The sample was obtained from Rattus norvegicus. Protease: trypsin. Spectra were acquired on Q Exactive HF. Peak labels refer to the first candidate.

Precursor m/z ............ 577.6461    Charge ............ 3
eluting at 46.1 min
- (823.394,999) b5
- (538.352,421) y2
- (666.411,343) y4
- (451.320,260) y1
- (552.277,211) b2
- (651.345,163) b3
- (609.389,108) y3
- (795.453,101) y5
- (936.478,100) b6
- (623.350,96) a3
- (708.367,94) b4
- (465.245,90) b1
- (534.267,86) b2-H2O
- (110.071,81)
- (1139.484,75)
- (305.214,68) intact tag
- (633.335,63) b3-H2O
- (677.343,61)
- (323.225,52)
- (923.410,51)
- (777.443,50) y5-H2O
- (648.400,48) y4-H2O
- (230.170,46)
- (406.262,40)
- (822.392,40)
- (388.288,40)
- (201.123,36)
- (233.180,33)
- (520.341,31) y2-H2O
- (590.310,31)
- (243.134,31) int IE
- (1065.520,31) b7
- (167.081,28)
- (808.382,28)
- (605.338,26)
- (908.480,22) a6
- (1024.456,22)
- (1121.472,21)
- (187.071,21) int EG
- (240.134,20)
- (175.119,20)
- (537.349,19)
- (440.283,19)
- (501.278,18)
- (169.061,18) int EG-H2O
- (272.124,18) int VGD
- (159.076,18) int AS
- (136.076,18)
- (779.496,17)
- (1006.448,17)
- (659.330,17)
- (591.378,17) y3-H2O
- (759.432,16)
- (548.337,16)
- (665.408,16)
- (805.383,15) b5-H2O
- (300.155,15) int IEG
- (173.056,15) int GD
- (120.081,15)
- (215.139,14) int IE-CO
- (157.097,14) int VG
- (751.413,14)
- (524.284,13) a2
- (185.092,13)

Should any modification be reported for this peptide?
Yes. Modification entry: a TMTpro tag on the N-terminus, carbamidomethylation on C1 and a TMTpro tag on K11.

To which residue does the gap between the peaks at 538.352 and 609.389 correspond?
It works out to 71.037, which fits alanine (A) (residue mass 71.037).

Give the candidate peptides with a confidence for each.
1. [+304.2071]-C[+57.0215]SVGDIEGASK[+304.2071] [99%]